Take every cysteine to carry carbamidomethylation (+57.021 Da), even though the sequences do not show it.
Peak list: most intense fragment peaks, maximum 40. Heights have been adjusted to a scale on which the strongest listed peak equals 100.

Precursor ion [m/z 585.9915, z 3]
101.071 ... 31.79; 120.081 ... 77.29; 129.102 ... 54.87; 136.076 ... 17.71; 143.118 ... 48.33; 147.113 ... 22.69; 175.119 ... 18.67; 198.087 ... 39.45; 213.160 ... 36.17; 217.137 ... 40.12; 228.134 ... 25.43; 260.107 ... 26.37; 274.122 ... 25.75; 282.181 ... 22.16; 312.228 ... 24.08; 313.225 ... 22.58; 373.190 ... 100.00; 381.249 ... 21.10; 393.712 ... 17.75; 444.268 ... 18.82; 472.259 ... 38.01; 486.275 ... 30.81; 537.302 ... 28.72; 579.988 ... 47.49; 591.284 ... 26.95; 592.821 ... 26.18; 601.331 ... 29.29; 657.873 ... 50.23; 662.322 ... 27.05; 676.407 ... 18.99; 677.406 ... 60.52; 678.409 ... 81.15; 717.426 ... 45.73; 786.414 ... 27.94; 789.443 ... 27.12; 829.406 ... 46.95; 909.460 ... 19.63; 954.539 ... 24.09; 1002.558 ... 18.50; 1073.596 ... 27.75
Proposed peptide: QEAILQADAVAEKITR - 90%
Modifications: none
Elemental formula: C75H130N22O26
Theoretical neutral mass: 1754.9527 Da
Precursor error: +0.0 ppm
Intensity explained: 25%
Precursor neutral mass: 1754.953 Da
Fragment annotation:
101.071	a1
175.119	y1
444.268	y8++
537.302	y10++
579.988	precursor-H2O+++
592.821	y11-NH3++
601.331	y11++
657.873	y12++
717.426	y6
1002.558	y9
1073.596	y10

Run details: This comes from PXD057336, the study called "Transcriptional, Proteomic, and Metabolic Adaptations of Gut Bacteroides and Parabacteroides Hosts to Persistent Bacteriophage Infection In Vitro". Proteins were subjected to digestion with trypsin. MS2 spectra: HCD, acquired on Orbitrap Exploris 480.